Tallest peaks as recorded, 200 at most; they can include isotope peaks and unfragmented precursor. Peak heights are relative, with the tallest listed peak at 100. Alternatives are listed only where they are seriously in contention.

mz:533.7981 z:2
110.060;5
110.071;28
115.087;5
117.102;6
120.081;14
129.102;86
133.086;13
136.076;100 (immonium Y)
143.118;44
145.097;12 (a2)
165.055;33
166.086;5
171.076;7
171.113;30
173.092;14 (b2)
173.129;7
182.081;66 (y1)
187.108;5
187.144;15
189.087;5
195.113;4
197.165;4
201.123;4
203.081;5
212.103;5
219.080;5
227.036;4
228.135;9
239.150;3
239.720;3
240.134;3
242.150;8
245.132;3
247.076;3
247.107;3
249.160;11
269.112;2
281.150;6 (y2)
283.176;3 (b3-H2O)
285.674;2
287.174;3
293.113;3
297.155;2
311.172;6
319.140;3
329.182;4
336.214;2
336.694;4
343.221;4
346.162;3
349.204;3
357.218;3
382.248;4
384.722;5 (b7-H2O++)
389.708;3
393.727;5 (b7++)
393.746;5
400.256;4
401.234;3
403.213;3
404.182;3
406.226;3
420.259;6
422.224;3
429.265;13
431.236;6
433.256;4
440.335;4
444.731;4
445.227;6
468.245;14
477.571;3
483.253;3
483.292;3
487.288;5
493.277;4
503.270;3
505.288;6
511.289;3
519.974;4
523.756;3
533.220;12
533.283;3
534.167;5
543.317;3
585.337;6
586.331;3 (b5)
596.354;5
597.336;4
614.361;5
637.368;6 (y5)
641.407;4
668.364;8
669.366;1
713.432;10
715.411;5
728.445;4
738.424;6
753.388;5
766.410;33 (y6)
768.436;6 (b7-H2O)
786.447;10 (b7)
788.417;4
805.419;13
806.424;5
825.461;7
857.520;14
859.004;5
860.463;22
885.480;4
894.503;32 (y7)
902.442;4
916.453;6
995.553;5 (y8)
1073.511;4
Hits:
1) ATKERLSVY: 99%
Modifications: none
Chemical formula: C47H79N13O15
Calculated monoisotopic mass: 1065.5819 Da
Precursor mass error: -0.2 ppm
Matched intensity: 29%
Cleavages seen: 7 of 8
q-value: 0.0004
Source protein: Plectin (PLEC, Q15149)
Organism: Homo sapiens

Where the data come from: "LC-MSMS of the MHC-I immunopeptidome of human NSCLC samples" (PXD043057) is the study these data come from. Sampled organism(s): Homo sapiens. Sample conditions: material: lung tumor tissue; clinical group: non-small cell lung carcinoma; extract: MHC class I immunoprecipitation (W6/32), eluted peptides. No enzymatic digestion preceded the measurement of these peptides. The experiment used orbitrap as its mass spectrometer.